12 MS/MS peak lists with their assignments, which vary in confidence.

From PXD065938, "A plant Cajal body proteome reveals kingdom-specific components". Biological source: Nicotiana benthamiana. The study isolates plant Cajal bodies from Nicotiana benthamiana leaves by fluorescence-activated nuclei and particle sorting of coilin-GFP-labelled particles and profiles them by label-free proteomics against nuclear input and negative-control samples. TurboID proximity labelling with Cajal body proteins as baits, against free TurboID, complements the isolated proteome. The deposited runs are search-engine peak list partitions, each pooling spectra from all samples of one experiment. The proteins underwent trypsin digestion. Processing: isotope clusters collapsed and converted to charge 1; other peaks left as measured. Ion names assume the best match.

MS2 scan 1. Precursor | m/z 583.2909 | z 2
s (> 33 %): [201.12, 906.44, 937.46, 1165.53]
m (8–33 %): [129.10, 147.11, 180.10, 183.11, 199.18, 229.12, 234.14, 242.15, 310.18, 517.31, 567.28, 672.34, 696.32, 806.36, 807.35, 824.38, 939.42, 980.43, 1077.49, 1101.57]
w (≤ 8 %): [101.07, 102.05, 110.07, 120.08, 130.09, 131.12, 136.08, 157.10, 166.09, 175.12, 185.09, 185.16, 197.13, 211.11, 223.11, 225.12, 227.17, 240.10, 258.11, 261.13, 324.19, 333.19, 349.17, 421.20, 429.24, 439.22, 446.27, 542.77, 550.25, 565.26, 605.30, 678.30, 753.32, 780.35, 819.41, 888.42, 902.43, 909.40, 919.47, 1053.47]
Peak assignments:
147.11 → y1 +K
310.18 → y2 +Y
439.22 → y3 +E
567.28 → y4 +Q
696.32 → y5 +E
824.38 → y6 +Q
937.46 → y7 +L
229.12 → b2 +EV
129.10 → y1-H2O
130.09 → y1-NH3
421.20 → y3-H2O
550.25 → y4-NH3
678.30 → y5-H2O
806.36 → y6-H2O
807.35 → y6-NH3
211.11 → b2-H2O
324.19 → b3-H2O
102.05 → a1
201.12 → a2
240.10 → int(QE-H2O)
242.15 → int(LQ)
258.11 → int(QE)
101.07 → Q immonium
136.08 → Y immonium
Possible sequences:
1) EVLQEQEYK	99%
Modified residues: none | Bond coverage: 7 of 8

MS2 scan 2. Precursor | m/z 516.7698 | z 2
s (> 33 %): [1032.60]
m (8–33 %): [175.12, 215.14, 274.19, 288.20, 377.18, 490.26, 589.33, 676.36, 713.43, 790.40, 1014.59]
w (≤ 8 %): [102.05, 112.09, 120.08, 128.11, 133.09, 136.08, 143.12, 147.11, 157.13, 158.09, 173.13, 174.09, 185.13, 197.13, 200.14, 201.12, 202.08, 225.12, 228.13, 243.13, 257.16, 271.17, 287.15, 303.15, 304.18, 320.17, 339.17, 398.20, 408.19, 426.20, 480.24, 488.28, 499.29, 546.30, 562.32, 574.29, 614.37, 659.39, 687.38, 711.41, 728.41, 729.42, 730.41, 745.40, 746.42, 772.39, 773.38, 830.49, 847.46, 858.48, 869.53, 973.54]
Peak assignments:
175.12 → y1 +R
377.18 → y3 +SD
490.26 → y4 +L
589.33 → y5 +V
676.36 → y6 +S
790.40 → y7 +N
243.13 → b2 +EI
158.09 → y1-NH3
772.39 → y7-H2O
773.38 → y7-NH3
225.12 → b2-H2O
339.17 → b3-H2O
426.20 → b4-H2O
102.05 → a1
215.14 → a2
112.09 → R-NH3 immonium
Possible sequences:
1) EINSVLSDR	99%
Modified residues: none | Bond coverage: 6 of 8

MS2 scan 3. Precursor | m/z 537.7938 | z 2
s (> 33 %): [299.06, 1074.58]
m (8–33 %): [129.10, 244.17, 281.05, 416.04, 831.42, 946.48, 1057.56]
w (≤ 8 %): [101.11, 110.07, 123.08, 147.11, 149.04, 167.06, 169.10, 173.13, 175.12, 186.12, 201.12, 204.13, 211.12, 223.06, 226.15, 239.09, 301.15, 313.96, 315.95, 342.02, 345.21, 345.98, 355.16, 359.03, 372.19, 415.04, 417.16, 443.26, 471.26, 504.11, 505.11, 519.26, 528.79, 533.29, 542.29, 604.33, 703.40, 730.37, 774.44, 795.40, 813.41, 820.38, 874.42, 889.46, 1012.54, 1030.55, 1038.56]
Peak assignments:
147.11 → y1 +K
244.17 → y2 +P
345.21 → y3 +T
533.29 → y5 +ST
604.33 → y6 +A
703.40 → y7 +V
774.44 → y8 +A
889.46 → y9 +D
946.48 → y10 +G
186.12 → b2 +KG
301.15 → b3 +D
372.19 → b4 +A
471.26 → b5 +V
542.29 → b6 +A
730.37 → b8 +ST
831.42 → b9 +T
129.10 → y1-H2O
226.15 → y2-H2O
169.10 → b2-NH3
355.16 → b4-NH3
813.41 → b9-H2O
101.11 → a1
443.26 → a5
528.79 → parent-H2O^2
1074.58 → parent
Possible sequences:
1) KGDAVASTTPK	99%
Modified residues: none | Bond coverage: 9 of 10

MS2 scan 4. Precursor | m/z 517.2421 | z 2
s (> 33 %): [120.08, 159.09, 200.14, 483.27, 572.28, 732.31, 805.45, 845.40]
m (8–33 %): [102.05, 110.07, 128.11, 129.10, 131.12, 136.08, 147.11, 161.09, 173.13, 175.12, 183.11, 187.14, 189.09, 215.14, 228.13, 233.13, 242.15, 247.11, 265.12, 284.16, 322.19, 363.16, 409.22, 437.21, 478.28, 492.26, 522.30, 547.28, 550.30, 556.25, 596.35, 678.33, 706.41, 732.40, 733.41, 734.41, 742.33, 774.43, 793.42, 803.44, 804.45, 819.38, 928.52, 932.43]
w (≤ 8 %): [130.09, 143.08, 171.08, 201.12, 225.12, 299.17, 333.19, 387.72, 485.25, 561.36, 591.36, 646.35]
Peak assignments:
175.12 → y1 +R
322.19 → y2 +F
485.25 → y3 +Y
572.28 → y4 +S
732.31 → y5 +C(+57.02)
845.40 → y6 +L
932.43 → y7 +S
189.09 → b2 +TS
171.08 → b2-H2O
284.16 → b3-H2O
161.09 → a2
120.08 → F immonium
136.08 → Y immonium
Possible sequences:
1) TSLC(+57.02)SYFR	99%
Modified residues: carbamidomethylation on C4 | Bond coverage: 7 of 7

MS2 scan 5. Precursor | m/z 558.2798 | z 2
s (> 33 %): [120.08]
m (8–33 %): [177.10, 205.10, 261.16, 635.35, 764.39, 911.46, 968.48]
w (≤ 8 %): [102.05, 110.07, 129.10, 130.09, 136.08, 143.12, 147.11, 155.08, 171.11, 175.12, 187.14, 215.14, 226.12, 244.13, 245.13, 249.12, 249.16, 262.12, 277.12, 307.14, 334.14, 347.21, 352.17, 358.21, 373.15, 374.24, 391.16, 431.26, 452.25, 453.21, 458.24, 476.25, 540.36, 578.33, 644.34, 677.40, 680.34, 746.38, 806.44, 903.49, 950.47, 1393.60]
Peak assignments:
147.11 → y1 +K
261.16 → y2 +N
374.24 → y3 +I
431.26 → y4 +G
578.33 → y5 +F
635.35 → y6 +G
764.39 → y7 +E
911.46 → y8 +F
968.48 → y9 +G
205.10 → b2 +FG
352.17 → b3 +F
129.10 → y1-H2O
130.09 → y1-NH3
244.13 → y2-NH3
746.38 → y7-H2O
950.47 → y9-H2O
177.10 → a2
143.12 → int(GI-CO)
171.11 → int(GI)
249.12 → int(FE-CO)
262.12 → int(GFG)
277.12 → int(FE)
334.14 → int(GFE)
391.16 → int(GFEG)
102.05 → E immonium
120.08 → F immonium
Possible sequences:
1) FGFEGFGINK	99%
Modified residues: none | Bond coverage: 9 of 9

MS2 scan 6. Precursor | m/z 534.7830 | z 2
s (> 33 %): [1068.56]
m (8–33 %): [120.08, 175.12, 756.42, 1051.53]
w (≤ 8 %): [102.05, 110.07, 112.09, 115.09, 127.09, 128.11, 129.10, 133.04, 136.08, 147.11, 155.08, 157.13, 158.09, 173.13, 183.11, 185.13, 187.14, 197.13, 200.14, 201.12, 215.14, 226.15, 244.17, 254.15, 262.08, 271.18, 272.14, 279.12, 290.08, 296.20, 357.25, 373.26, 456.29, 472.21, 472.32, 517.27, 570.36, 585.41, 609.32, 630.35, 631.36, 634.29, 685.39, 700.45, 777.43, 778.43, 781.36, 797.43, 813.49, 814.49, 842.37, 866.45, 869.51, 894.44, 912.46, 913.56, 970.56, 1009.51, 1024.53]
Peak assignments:
175.12 → y1 +R
797.43 → y6
912.46 → y7 +D
272.14 → b2 +RD
634.29 → b5 +FNT
781.36 → b6 +F
894.44 → b7 +I
158.09 → y1-NH3
271.18 → y2-NH3
866.45 → a7
1068.56 → parent
112.09 → R-NH3 immonium
120.08 → F immonium
Possible sequences:
1) RDFNTFIR	90%
Modified residues: none | Bond coverage: 5 of 7

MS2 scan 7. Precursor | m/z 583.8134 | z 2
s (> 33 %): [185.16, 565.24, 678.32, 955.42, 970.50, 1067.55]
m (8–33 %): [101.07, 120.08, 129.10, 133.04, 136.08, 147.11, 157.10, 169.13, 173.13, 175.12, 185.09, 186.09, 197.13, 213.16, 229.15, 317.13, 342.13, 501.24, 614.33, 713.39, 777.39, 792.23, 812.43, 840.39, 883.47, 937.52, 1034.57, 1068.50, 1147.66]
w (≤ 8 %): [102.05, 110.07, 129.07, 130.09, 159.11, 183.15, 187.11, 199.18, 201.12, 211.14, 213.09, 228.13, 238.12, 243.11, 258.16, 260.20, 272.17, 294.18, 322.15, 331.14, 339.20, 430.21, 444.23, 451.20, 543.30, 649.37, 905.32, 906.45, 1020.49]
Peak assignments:
147.11 → y1 +K
260.20 → y2 +I
649.37 → y5 +NQF
812.43 → y6 +Y
883.47 → y7 +A
970.50 → y8 +S
1067.55 → y9 +P
197.13 → b2 +VP
129.10 → y1-H2O
130.09 → y1-NH3
169.13 → a2
101.07 → Q immonium
120.08 → F immonium
136.08 → Y immonium
Possible sequences:
1) VPSAYNQFIK	99%
Modified residues: none | Bond coverage: 7 of 9

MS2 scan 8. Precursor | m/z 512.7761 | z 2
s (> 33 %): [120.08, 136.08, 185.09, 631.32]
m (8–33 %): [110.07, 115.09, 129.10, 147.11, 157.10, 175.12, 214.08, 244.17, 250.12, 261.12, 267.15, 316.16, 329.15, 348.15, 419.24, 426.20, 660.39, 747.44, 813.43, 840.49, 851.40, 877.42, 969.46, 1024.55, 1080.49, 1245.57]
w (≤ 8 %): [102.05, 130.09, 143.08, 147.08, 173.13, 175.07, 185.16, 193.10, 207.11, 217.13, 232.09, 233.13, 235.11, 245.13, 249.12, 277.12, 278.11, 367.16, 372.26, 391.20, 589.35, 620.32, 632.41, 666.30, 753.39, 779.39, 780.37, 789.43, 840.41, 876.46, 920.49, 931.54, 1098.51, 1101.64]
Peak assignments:
147.11 → y1 +K
244.17 → y2 +P
372.26 → y3 +K
632.41 → y5 +LF
747.44 → y6 +D
278.11 → b2 +NY
129.10 → y1-H2O
130.09 → y1-NH3
250.12 → a2
1024.55 → parent
120.08 → F immonium
136.08 → Y immonium
Possible sequences:
1) NYDLFKPK	99%
Modified residues: none | Bond coverage: 5 of 7

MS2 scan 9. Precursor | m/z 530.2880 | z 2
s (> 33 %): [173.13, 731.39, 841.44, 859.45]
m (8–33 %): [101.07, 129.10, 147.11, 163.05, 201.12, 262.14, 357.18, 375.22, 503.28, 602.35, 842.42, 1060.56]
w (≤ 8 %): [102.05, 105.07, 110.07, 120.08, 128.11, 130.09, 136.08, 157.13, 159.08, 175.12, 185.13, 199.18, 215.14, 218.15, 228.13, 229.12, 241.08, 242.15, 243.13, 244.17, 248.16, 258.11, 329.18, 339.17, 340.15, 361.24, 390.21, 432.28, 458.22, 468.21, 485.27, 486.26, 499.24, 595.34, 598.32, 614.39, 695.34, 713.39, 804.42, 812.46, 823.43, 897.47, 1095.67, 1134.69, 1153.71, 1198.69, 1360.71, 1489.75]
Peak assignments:
147.11 → y1 +K
262.14 → y2 +D
375.22 → y3 +L
503.28 → y4 +Q
602.35 → y5 +V
731.39 → y6 +E
859.45 → y7 +Q
201.12 → b2 +SL
329.18 → b3 +Q
458.22 → b4 +E
129.10 → y1-H2O
130.09 → y1-NH3
485.27 → y4-H2O
486.26 → y4-NH3
841.44 → y7-H2O
842.42 → y7-NH3
173.13 → a2
228.13 → int(VQ)
229.12 → int(EV)
242.15 → int(LQ)
258.11 → int(QE)
339.17 → int(QEV-H2O)
357.18 → int(QEV)
101.07 → Q immonium
102.05 → E immonium
Possible sequences:
1) SLQEVQLDK	99%
Modified residues: none | Bond coverage: 7 of 8

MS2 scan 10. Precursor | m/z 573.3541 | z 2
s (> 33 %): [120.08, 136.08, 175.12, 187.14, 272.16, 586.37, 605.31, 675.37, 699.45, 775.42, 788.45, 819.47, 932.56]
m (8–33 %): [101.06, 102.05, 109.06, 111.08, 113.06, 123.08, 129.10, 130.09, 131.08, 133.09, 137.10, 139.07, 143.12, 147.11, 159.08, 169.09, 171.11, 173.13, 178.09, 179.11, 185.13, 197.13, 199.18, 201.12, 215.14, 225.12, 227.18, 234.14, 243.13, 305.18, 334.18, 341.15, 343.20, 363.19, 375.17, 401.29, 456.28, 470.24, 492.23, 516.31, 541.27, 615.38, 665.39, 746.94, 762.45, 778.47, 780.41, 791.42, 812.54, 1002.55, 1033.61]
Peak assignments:
175.12 → y1 +R
401.29 → y3 +LL
586.37 → y5 +NA
699.45 → y6 +I
812.54 → y7 +L
171.11 → b2 +LG
334.18 → b3 +Y
143.12 → a2
136.08 → Y immonium
Possible sequences:
1) LGYLINALLR	99%
Modified residues: none | Bond coverage: 6 of 9

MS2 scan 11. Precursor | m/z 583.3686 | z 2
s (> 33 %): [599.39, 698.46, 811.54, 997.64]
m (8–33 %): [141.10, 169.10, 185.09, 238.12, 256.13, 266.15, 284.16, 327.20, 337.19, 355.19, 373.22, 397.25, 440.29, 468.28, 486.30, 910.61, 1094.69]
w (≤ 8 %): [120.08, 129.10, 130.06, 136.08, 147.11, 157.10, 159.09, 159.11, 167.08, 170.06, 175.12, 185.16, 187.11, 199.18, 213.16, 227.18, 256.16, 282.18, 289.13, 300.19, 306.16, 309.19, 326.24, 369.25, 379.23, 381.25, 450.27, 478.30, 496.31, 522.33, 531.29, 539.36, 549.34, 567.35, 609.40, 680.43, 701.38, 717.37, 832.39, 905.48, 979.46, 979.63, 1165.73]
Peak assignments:
175.12 → y1 +R
373.22 → y3 +PT
486.30 → y4 +L
599.39 → y5 +L
698.46 → y6 +V
811.54 → y7 +L
910.61 → y8 +V
997.64 → y9 +S
1094.69 → y10 +P
169.10 → b2 +AP
256.13 → b3 +S
355.19 → b4 +V
468.28 → b5 +L
567.35 → b6 +V
680.43 → b7 +L
979.63 → y9-H2O
238.12 → b3-H2O
337.19 → b4-H2O
450.27 → b5-H2O
549.34 → b6-H2O
141.10 → a2
327.20 → a4
440.29 → a5
539.36 → a6
1165.73 → parent
157.10 → int(PS-CO)
159.11 → int(SV-CO)
167.08 → int(PS-H2O)
185.09 → int(PS)
185.16 → int(VL-CO)
187.11 → int(SV)
199.18 → int(LL-CO)
213.16 → int(VL)
227.18 → int(LL)
266.15 → int(PSV-H2O)
282.18 → int(SVL-H2O)
284.16 → int(PSV)
300.19 → int(SVL)
326.24 → int(LVL)
397.25 → int(PSVL)
496.31 → int(PSVLV)
609.40 → int(PSVLVL)
Possible sequences:
1) APSVLVLLPTR	99%
Modified residues: none | Bond coverage: 9 of 10

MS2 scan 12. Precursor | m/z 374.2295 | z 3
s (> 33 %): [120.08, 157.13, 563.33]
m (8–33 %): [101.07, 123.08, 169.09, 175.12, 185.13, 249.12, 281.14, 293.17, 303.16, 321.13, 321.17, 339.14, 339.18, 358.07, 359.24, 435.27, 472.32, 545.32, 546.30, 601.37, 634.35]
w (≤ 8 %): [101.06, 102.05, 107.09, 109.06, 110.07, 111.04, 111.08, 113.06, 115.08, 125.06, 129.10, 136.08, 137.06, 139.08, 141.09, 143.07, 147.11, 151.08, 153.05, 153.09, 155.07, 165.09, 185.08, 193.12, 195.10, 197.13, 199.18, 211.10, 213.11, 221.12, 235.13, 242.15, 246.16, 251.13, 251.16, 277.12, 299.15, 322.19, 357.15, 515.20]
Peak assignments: no assignments
Possible sequences: unknown